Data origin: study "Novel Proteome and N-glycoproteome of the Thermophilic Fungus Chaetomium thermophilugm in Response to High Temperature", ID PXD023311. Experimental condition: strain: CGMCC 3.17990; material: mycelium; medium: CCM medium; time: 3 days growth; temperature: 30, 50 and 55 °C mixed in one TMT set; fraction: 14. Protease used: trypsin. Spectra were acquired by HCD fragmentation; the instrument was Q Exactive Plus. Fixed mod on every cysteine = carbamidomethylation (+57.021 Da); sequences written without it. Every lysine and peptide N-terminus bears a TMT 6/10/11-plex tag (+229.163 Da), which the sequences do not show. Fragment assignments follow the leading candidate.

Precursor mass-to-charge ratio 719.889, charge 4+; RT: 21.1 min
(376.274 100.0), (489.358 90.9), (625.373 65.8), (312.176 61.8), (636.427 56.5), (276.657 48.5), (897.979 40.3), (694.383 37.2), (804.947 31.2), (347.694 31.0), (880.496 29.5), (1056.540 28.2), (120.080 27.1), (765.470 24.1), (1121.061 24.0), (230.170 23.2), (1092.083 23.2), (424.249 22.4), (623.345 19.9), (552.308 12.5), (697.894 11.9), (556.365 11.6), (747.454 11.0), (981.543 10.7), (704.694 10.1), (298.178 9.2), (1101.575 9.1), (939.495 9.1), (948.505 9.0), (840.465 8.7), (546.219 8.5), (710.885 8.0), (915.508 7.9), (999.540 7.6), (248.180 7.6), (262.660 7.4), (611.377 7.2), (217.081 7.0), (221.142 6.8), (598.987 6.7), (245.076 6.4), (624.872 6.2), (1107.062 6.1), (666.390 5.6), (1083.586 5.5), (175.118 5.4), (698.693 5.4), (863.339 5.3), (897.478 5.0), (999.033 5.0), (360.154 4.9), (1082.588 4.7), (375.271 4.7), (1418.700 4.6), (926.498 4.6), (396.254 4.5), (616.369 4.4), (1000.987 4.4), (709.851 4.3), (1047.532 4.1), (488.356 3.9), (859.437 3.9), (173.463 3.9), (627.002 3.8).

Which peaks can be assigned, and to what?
{"120.080": "F immonium", "217.081": "int. DT", "230.170": "tag ion", "245.076": "int. DE", "276.657": "b3^2", "312.176": "b4^2", "347.694": "b5^2", "360.154": "int. PFD", "376.274": "y1", "396.254": "a2", "424.249": "b2", "489.358": "y2", "546.219": "int. PFDAD", "552.308": "b3", "556.365": "int. PTK", "598.987": "b13^3", "616.369": "b8-H2O^2", "623.345": "b4", "625.373": "b8^2", "636.427": "y3", "666.390": "a5", "694.383": "b5", "704.694": "b16^3", "747.454": "y4-H2O", "765.470": "y4", "804.947": "b11^2", "840.465": "b12^2", "880.496": "y5", "897.979": "b13^2", "915.508": "int. PTKPFD", "939.495": "b14-H2O^2", "948.505": "b14^2", "981.543": "y6", "999.033": "b15^2", "999.540": "b15^2 13C", "1047.532": "b16-H2O^2", "1056.540": "b16^2", "1082.588": "y7", "1083.586": "y7 13C", "1092.083": "y15^2", "1121.061": "b17^2"}

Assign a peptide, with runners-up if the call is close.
{"GHQAAPTKPFDADTTDEFLK": "99%"}

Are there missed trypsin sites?
Missed cleavages: none.

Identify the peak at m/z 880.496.
Identity of m/z 880.496: y5 - the last 5 residues (DEFLK), charge 1+.

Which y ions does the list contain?
y1, y2, y3, y4, y5, y6, y7 and y15.

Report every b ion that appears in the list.
b2, b3, b4, b5, b8, b11, b12, b13, b14, b15, b16 and b17.